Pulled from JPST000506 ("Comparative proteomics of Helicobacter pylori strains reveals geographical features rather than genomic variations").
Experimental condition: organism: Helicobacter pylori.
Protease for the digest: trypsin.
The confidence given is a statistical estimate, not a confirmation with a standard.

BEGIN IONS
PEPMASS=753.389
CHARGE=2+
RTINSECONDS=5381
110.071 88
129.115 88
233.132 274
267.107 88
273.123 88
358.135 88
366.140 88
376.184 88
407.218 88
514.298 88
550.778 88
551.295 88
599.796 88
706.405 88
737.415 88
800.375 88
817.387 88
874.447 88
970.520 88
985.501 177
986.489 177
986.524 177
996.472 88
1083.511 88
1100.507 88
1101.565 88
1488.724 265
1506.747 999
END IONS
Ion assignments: 407.218 is y3 +PYK; 706.405 is y6 +GKN; 273.123 is b3 +ANS; 800.375 is b7; 985.501 is b9 +GK; 817.387 is y7-H2O; 129.115 is imm. R; 986.489 is b9 13C
Top hit: ANSLREEGKNPYK
Certainty: 90%
PTMs: none; Calculated mass: 1504.7634 Da; Intensity explained: 22%; Backbone bonds with an ion: 4 of 12; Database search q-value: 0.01; Protein: Lysine--tRNA ligase (lysS, Q9ZMP8); Position in protein: 14-26; Neutral mass: 1504.763 Da